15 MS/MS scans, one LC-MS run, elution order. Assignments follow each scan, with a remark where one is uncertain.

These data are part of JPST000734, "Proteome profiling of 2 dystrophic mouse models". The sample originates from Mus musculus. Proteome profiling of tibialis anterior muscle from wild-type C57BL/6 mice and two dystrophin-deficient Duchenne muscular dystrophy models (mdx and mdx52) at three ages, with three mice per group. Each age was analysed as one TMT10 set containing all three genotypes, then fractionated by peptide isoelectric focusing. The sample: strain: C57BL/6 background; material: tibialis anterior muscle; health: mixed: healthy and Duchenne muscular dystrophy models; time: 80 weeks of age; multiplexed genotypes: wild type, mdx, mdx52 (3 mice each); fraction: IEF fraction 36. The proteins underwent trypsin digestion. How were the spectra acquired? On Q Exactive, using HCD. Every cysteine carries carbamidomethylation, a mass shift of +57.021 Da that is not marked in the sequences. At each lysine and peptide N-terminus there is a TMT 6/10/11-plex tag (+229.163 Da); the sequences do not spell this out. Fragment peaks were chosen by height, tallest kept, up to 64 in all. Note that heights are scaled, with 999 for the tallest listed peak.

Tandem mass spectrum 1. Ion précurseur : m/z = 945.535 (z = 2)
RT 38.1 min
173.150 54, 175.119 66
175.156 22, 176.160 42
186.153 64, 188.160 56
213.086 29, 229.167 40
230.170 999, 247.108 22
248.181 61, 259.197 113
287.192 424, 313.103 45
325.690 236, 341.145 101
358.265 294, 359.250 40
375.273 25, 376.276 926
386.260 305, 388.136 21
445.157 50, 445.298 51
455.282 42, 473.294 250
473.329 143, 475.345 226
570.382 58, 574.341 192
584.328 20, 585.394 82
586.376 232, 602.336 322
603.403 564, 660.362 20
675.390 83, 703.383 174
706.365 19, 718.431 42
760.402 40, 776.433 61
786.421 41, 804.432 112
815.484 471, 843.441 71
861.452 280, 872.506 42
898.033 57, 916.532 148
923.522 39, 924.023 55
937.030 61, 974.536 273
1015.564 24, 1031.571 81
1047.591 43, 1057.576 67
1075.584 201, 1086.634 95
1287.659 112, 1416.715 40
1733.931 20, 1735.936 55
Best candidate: GVSETTGLTPDQVK (99%)
Elemental formula: C76[13C]8H142N18[15N]2O28; Intensity explained: 83%; Specificity: one end was not made by the enzyme
What each peak is:
| m/z | ion |
|---|---|
| 213.086 | int(PD) |
| 230.170 | tag ion |
| 259.197 | a1 |
| 287.192 | b1 |
| 341.145 | int(PDQ) |
| 358.265 | a2 |
| 359.250 | y1-NH3 |
| 376.276 | y1 |
| 386.260 | b2 |
| 445.298 | a3 |
| 455.282 | b3-H2O |
| 473.294 | b3 |
| 475.345 | y2 |
| 574.341 | a4 |
| 584.328 | b4-H2O |
| 585.394 | y3-H2O |
| 586.376 | y3-NH3 |
| 602.336 | b4 |
| 603.403 | y3 |
| 675.390 | a5 |
| 703.383 | b5 |
| 718.431 | y4 |
| 776.433 | a6 |
| 786.421 | b6-H2O |
| 804.432 | b6 |
| 815.484 | y5 |
| 843.441 | b7-H2O |
| 861.452 | b7 |
| 916.532 | y6 |
| 974.536 | b8 |
| 1047.591 | a9 |
| 1057.576 | b9-H2O |
| 1075.584 | b9 |
| 1086.634 | y8 |
| 1287.659 | b11 |

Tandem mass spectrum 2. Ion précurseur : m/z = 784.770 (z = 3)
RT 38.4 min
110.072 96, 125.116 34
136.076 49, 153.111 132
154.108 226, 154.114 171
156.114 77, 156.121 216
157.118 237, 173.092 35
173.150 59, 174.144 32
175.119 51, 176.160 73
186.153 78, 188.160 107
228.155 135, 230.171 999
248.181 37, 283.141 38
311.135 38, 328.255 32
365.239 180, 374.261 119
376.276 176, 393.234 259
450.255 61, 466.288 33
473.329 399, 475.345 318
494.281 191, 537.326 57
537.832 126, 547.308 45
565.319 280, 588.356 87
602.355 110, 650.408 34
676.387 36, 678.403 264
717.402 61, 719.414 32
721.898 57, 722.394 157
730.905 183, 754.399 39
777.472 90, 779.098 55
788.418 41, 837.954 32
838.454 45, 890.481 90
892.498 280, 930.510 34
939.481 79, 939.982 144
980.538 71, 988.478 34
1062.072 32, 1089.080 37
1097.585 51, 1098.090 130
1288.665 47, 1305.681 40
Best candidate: TYALVGSNHSLTEICTK (60%) / something else (40%)
What each peak is:
| m/z | ion |
|---|---|
| 110.072 | imm. H |
| 136.076 | imm. Y |
| 230.171 | tag ion |
| 376.276 | y1 |
| 466.288 | a2 |
| 494.281 | b2 |
| 537.326 | a3 |
| 547.308 | y7++ |
| 565.319 | b3 |
| 650.408 | a4 |
| 678.403 | b4 |
| 777.472 | b5 |
| 980.538 | y6 |

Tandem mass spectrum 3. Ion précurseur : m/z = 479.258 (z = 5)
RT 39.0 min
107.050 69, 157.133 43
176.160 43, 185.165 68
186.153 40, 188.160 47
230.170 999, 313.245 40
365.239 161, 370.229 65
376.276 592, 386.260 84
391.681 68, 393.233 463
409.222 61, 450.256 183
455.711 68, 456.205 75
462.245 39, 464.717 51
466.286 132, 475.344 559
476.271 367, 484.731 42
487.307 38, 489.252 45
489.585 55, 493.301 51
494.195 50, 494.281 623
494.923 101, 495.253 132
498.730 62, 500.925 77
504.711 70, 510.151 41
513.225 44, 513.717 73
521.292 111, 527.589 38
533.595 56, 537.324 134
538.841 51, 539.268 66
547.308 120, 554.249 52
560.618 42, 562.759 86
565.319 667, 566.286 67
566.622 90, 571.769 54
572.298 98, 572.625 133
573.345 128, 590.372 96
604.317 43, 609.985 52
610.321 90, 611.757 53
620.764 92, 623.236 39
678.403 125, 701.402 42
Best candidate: YTALVDQEEKEDVK with a calcium ion in place of two protons (+37.947 Da); the site is not settled (90%)
What each peak is:
| m/z | ion |
|---|---|
| 230.170 | tag ion |
| 365.239 | a1 |
| 376.276 | y1 |
| 393.233 | b1 |
| 466.286 | a2 |
| 475.344 | y2 |
| 476.271 | b2-H2O |
| 487.307 | int(EK) |
| 494.195 | int(LVD(ca)Q) |
| 494.281 | b2 |
| 510.151 | int(VD(ca)QE) |
| 537.324 | a3 |
| 538.841 | y5++ |
| 539.268 | y9+++ |
| 547.308 | b3-H2O |
| 565.319 | b3 |
| 573.345 | y3-NH3 |
| 590.372 | y3 |
| 609.985 | y11+++ |
| 610.321 | y11+++ 13C |
| 678.403 | b4 |
| 701.402 | y4-H2O |

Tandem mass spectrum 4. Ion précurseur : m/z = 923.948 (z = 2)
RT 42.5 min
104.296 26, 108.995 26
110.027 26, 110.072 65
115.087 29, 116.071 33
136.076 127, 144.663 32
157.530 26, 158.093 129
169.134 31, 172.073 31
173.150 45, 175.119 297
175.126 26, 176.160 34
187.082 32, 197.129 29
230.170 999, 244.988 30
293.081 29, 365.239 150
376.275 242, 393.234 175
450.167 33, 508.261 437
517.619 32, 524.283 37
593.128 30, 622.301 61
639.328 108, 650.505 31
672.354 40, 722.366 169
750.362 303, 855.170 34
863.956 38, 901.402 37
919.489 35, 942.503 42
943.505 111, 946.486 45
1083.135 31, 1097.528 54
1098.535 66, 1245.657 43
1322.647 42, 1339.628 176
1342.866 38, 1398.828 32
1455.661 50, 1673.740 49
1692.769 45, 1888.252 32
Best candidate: YDGGQPVTGYLM(diox)ER (40%) / something else (60%)
What each peak is:
| m/z | ion |
|---|---|
| 136.076 | imm. Y |
| 158.093 | y1-NH3 |
| 169.134 | int(PV-CO) |
| 175.119 | y1 |
| 197.129 | int(PV) |
| 230.170 | tag ion |
| 293.081 | int(M(diox)E) |
| 365.239 | a1 |
| 393.234 | b1 |
| 450.167 | y3-NH3 |
| 508.261 | b2 |
| 622.301 | b4 |
| 722.366 | a5 |
| 750.362 | b5 |
| 901.402 | y7 |
| 946.486 | b7 |
| 1097.528 | y9 |
| 1098.535 | y9 13C |
| 1339.628 | y12 |

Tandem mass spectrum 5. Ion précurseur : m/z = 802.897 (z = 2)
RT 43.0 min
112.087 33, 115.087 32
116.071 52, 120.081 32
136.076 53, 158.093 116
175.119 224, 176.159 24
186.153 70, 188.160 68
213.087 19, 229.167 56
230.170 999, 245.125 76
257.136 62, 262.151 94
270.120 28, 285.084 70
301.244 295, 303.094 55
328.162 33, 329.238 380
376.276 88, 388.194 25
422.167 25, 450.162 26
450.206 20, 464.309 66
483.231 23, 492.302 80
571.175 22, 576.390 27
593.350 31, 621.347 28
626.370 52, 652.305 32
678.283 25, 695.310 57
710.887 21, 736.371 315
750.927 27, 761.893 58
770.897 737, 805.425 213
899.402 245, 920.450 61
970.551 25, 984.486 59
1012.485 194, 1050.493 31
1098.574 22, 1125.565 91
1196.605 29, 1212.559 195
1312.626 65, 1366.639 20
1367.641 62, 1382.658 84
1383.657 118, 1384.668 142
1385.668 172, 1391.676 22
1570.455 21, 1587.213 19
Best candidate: VYEDM(diox)ILAM(ox)SR (90%)
Elemental formula: C65[13C]4H114N15[15N]O23S2; Intensity explained: 70%
What each peak is:
| m/z | ion |
|---|---|
| 112.087 | imm. R-NH3 |
| 136.076 | imm. Y |
| 158.093 | y1-NH3 |
| 175.119 | y1 |
| 230.170 | tag ion |
| 245.125 | y2-NH3 |
| 262.151 | y2 |
| 301.244 | a1 |
| 329.238 | b1 |
| 464.309 | a2 |
| 492.302 | b2 |
| 593.350 | a3 |
| 621.347 | b3 |
| 736.371 | b4 |
| 770.897 | prec-CH4SO++ |
| 805.425 | y7-CH4SO |
| 899.402 | b5 |
| 920.450 | y8-CH4SO |
| 984.486 | a6 |
| 1012.485 | b6 |
| 1125.565 | b7 |
| 1196.605 | b8 |
| 1212.559 | y10-CH4SO |

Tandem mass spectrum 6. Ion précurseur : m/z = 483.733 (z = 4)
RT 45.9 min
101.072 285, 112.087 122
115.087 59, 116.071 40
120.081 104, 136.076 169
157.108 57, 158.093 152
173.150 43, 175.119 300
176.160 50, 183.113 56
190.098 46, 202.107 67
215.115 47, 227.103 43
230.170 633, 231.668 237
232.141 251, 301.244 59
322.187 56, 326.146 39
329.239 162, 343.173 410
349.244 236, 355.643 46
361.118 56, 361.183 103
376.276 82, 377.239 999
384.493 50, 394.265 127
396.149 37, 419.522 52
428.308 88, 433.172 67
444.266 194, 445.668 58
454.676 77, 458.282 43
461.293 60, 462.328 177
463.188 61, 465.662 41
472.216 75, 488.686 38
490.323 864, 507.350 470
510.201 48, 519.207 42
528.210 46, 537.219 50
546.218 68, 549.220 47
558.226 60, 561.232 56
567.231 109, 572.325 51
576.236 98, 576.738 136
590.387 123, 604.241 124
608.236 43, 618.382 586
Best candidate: FIQVPENM(ox)SIEEGR + a calcium ion in place of two protons (+37.947 Da) (site open) (80%) / FIQVP(ox)ENMSIEEGR and a calcium ion in place of two protons (+37.947 Da), position not fixed by the fragments (10%)
Positional isomers that this scan does not fully resolve.
What each peak is, taking the likeliest candidate:
| m/z | ion |
|---|---|
| 101.072 | imm. Q |
| 112.087 | imm. R-NH3 |
| 120.081 | imm. F |
| 157.108 | y1-H2O |
| 158.093 | y1-NH3 |
| 175.119 | y1 |
| 215.115 | y2-NH3 |
| 227.103 | int(PE) |
| 230.170 | tag ion |
| 232.141 | y2 |
| 343.173 | y3-H2O |
| 349.244 | a1 |
| 355.643 | y6-H2O++ |
| 361.183 | y3 |
| 377.239 | b1 |
| 462.328 | a2 |
| 490.323 | b2 |
| 576.236 | y10-CH4SO++ |
| 576.738 | y10-CH4SO++ 13C |
| 590.387 | a3 |
| 608.236 | y10++ |
| 618.382 | b3 |

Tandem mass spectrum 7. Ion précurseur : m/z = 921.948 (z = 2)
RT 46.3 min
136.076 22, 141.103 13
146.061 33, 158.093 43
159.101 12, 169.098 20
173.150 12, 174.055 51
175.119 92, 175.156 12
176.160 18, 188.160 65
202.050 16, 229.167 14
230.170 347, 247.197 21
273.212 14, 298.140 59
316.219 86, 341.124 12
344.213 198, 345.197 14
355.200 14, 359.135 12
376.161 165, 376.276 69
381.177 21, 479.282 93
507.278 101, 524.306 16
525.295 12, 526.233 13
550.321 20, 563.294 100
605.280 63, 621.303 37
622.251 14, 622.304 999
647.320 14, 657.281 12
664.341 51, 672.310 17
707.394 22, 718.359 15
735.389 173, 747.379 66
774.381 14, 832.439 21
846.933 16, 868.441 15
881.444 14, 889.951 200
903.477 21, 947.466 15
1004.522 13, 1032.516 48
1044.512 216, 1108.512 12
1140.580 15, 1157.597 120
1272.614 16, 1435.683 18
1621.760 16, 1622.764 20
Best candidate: NYDIPAEM(ox)TGLW(diox)R (90%)
Elemental formula: C78[13C]4H124N19[15N]O26S; Intensity explained: 84%
What each peak is:
| m/z | ion |
|---|---|
| 136.076 | imm. Y |
| 141.103 | int(PA-CO) |
| 158.093 | y1-NH3 |
| 169.098 | int(PA) |
| 175.119 | y1 |
| 230.170 | tag ion |
| 298.140 | int(PAE) |
| 316.219 | a1 |
| 344.213 | b1 |
| 376.161 | y2-NH3 |
| 479.282 | a2 |
| 507.278 | b2 |
| 563.294 | y4 |
| 605.280 | b3-NH3 |
| 622.304 | b3 |
| 647.320 | y5-NH3 |
| 664.341 | y5 |
| 707.394 | a4 |
| 718.359 | b4-NH3 |
| 735.389 | b4 |
| 747.379 | y6-CH4SO |
| 832.439 | b5 |
| 889.951 | prec-CH4SO++ |
| 903.477 | b6 |
| 947.466 | y8-CH4SO |
| 1004.522 | a7 |
| 1032.516 | b7 |
| 1044.512 | y9-CH4SO |
| 1108.512 | y9 |
| 1157.597 | y10-CH4SO |
| 1272.614 | y11-CH4SO |
| 1435.683 | y12-CH4SO |

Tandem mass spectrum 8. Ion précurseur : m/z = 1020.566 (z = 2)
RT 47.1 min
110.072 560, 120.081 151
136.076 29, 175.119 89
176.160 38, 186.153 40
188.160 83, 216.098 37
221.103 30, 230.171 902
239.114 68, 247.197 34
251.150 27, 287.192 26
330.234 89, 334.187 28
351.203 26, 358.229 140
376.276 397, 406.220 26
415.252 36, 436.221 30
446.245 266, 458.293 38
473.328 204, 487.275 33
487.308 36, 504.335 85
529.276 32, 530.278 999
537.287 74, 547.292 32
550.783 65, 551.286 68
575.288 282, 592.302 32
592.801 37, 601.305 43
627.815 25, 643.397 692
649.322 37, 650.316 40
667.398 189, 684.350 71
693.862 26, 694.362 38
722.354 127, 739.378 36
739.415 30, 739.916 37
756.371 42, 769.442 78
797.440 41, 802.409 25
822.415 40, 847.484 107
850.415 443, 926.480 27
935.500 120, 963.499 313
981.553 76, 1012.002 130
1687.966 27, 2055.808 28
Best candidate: QGDPGIEGPIGFP(ox)GPK (75%) / something else (25%)
What each peak is:
| m/z | ion |
|---|---|
| 120.081 | imm. F |
| 230.171 | tag ion |
| 330.234 | a1 |
| 358.229 | b1 |
| 376.276 | y1 |
| 415.252 | b2 |
| 473.328 | y2 |
| 530.278 | b3 |
| 551.286 | int(PGIEGP) |
| 643.397 | y4 |
| 684.350 | b5 |
| 769.442 | a6 |
| 797.440 | b6 |
| 847.484 | y6 |
| 926.480 | b7 |

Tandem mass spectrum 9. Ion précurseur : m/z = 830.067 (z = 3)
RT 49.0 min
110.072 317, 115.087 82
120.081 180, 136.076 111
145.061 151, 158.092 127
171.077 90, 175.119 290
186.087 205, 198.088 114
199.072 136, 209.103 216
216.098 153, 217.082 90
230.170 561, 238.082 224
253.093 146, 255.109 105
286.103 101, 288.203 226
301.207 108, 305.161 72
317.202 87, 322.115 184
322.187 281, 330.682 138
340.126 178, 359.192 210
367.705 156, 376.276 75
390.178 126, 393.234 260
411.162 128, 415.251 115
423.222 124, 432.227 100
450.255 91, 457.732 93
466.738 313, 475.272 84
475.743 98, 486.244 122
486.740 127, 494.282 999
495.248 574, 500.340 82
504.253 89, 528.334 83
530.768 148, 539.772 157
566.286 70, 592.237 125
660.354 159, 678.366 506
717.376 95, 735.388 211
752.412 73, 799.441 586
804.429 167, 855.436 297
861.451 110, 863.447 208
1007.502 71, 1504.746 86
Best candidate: YTPSGQSGAAASESLFISN(deam)HAY (90%)
Elemental formula: C107[13C]4H163N26[15N]O38; Intensity explained: 40%
What each peak is:
| m/z | ion |
|---|---|
| 110.072 | imm. H |
| 120.081 | imm. F |
| 136.076 | imm. Y |
| 198.088 | int(SGA-H2O) |
| 216.098 | int(SGA) |
| 230.170 | tag ion |
| 322.115 | int(SN(deam)H-H2O) |
| 340.126 | int(SN(deam)H) |
| 390.178 | y3 |
| 393.234 | b1 |
| 411.162 | int(SN(deam)HA) |
| 494.282 | b2 |
| 592.237 | y5 |
| 660.354 | b4-H2O |
| 678.366 | b4 |
| 717.376 | b5-H2O |
| 735.388 | b5 |
| 863.447 | b6 |
| 1007.502 | b8 |

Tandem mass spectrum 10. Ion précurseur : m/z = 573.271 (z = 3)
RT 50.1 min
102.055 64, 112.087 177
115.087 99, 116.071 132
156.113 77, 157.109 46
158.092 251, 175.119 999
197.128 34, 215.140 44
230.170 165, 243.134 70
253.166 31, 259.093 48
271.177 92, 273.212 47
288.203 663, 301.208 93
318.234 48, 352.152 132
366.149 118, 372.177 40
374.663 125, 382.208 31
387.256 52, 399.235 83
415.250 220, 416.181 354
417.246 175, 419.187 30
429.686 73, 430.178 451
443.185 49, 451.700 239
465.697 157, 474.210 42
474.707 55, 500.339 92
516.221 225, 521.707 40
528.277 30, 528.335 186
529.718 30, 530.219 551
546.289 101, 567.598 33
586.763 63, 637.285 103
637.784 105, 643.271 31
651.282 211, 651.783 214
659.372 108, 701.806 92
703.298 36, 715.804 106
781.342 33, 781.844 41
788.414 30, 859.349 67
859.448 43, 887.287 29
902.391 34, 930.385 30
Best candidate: no reliable match

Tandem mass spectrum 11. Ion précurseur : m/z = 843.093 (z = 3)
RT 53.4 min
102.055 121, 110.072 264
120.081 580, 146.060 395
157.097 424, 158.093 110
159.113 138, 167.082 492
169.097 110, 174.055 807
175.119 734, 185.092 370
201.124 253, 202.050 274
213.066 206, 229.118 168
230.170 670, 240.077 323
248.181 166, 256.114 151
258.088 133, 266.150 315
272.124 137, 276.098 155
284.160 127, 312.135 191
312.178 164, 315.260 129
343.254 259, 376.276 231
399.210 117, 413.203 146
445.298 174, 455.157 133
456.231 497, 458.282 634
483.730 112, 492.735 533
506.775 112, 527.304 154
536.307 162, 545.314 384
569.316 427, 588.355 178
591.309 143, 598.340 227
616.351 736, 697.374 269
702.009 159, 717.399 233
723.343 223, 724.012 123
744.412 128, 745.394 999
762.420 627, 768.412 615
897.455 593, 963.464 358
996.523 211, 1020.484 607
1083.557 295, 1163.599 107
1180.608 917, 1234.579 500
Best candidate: IDSAEW(diox)GVDLPSVEAQLGSHR (90%)
Elemental formula: C106[13C]4H172N29[15N]O38; Intensity explained: 68%
What each peak is:
| m/z | ion |
|---|---|
| 102.055 | imm. E |
| 110.072 | imm. H |
| 157.097 | int(GV) |
| 158.093 | y1-NH3 |
| 167.082 | int(PS-H2O) |
| 175.119 | y1 |
| 185.092 | int(PS) |
| 201.124 | int(DL-CO) |
| 229.118 | int(DL) |
| 230.170 | tag ion |
| 266.150 | int(PSV-H2O) |
| 272.124 | int(GVD) |
| 276.098 | int(W(diox)G) |
| 284.160 | int(PSV) |
| 312.178 | y2 |
| 315.260 | a1 |
| 343.254 | b1 |
| 399.210 | y3 |
| 413.203 | int(DLPS) |
| 456.231 | y4 |
| 458.282 | b2 |
| 527.304 | b3-H2O |
| 545.314 | b3 |
| 569.316 | y5 |
| 588.355 | a4 |
| 598.340 | b4-H2O |
| 616.351 | b4 |
| 697.374 | y6 |
| 717.399 | a5 |
| 745.394 | b5 |
| 768.412 | y7 |
| 897.455 | y8 |
| 963.464 | b6 |
| 996.523 | y9 |
| 1020.484 | b7 |
| 1083.557 | y10 |
| 1180.608 | y11 |
| 1234.579 | b9 |

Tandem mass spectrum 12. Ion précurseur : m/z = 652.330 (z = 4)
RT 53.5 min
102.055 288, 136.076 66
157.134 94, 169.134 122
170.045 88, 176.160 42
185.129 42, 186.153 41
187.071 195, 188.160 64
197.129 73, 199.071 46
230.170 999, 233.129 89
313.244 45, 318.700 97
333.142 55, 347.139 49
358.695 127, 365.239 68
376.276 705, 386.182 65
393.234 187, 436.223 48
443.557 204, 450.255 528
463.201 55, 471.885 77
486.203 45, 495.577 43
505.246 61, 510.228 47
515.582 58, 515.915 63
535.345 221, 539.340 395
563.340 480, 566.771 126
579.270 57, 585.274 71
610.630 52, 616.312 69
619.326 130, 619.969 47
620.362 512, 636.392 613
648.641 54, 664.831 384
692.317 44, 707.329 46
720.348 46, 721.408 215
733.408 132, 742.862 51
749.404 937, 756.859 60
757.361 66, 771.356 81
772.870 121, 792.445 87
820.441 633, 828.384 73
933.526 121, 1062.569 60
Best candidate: no peptide assigned

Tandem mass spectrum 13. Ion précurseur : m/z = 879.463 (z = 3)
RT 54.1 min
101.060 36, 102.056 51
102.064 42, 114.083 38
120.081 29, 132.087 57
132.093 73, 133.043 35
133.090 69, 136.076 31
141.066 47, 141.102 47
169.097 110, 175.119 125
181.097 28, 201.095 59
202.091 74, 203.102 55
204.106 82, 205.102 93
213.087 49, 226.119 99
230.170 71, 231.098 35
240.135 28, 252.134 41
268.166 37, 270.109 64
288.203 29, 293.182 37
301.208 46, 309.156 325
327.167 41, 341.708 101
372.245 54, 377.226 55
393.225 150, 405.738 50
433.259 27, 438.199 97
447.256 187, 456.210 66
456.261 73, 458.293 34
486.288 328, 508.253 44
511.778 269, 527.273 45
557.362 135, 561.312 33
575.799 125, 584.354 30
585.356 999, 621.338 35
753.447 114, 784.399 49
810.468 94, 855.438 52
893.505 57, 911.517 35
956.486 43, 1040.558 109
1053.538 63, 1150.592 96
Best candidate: unidentified

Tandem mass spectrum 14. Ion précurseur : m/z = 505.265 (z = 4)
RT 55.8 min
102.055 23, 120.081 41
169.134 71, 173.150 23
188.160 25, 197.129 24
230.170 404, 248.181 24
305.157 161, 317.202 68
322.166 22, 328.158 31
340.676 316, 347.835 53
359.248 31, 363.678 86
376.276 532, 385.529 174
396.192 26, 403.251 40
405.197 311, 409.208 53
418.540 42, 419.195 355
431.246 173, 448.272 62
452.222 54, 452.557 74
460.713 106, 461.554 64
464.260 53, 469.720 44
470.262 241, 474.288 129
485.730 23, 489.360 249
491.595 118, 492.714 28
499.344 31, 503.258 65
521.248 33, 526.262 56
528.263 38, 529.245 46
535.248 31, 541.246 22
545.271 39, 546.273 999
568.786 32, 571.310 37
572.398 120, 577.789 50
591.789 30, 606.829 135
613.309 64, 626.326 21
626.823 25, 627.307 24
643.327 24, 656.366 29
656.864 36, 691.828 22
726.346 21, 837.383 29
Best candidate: SNDPVAFALAEM(ox)LK and a calcium ion in place of two protons (+37.947 Da), position not fixed by the fragments (40%) / something else (60%)
What each peak is:
| m/z | ion |
|---|---|
| 120.081 | imm. F |
| 230.170 | tag ion |
| 317.202 | b1 |
| 359.248 | y1-NH3 |
| 376.276 | y1 |
| 403.251 | a2 |
| 431.246 | b2 |
| 489.360 | y2 |
| 528.263 | b3-H2O |
| 529.245 | b3-NH3 |
| 546.273 | b3 |
| 572.398 | y3-CH4SO |
| 643.327 | b4 |

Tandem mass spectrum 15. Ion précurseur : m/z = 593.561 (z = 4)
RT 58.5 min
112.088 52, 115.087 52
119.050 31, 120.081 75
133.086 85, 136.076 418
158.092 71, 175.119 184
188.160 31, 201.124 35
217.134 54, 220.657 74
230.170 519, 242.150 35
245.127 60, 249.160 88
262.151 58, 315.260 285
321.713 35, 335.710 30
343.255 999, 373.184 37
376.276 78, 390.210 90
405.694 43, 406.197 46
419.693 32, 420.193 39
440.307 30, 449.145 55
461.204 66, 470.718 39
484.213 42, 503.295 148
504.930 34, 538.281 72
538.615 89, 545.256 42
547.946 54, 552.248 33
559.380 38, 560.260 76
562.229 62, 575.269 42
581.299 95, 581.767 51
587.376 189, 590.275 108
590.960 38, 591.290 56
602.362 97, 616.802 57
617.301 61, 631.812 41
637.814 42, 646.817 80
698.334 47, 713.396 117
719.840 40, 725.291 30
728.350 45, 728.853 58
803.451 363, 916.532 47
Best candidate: IPFTDIYIGGAPQEVLQSR plus a calcium ion in place of two protons (+37.947 Da), site not determined (90%)
What each peak is:
| m/z | ion |
|---|---|
| 112.088 | imm. R-NH3 |
| 120.081 | imm. F |
| 136.076 | imm. Y |
| 158.092 | y1-NH3 |
| 175.119 | y1 |
| 230.170 | tag ion |
| 242.150 | int(LQ) |
| 245.127 | y2-NH3 |
| 262.151 | y2 |
| 315.260 | a1 |
| 343.255 | b1 |
| 373.184 | y3-NH3 |
| 390.210 | y3 |
| 440.307 | b2 |
| 461.204 | int(PFTD) |
| 503.295 | y4 |
| 559.380 | a3 |
| 581.767 | y11-NH3++ |
| 587.376 | b3 |
| 590.275 | y11++ |
| 602.362 | y5 |
| 637.814 | y12-H2O++ |
| 646.817 | y12++ |
| 719.840 | y13-NH3++ |
| 728.350 | y13++ |
| 728.853 | y13++ 13C |
| 803.451 | b5 |
| 916.532 | b6 |